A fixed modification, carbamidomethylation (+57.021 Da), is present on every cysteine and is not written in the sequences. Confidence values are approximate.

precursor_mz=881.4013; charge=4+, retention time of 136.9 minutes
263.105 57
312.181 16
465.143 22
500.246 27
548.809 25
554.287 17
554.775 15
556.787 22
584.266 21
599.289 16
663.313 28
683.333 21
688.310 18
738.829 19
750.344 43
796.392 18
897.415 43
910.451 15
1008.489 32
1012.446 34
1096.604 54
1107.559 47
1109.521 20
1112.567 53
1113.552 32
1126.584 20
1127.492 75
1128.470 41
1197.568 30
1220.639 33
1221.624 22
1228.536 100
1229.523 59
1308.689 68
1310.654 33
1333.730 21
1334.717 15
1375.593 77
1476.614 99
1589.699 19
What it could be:
#1 FDSGSGWPSFHDVINSEAITFTDDFSYGMHR	fairly confident
PTMs: none
Molecular formula: C158H216N40O51S
Monoisotopic mass: 3521.5259 Da
Explained intensity: 32%
Backbone bonds with an ion: 10 of 30
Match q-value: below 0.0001
From protein: Methionine-R-sulfoxide reductase B3 (MSRB3, Q8IXL7)
Location: 100-130
Organism: Homo sapiens
Observed mass: 3521.576 Da
Order not fixed by the main ion series: F1-D2, S3-I19, T22-D23, G28-M29, H30-R31
Fragment matches: 312.181 y2; 500.246 y4; 663.313 y5; 750.344 y6; 897.415 y7; 1012.446 y8; 1228.536 y10; 1375.593 y11; 688.310 y11 2+; 738.829 y12 2+; 263.105 b2

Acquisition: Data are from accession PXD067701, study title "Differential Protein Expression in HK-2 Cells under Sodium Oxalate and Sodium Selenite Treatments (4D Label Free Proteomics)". The material is from Homo sapiens. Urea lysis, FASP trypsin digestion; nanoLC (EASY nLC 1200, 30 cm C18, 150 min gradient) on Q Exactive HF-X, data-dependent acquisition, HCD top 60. Recorded for this sample: strain: HK-2; material: cells. Peptides were produced with trypsin as the protease. Fragment ions were generated by HCD.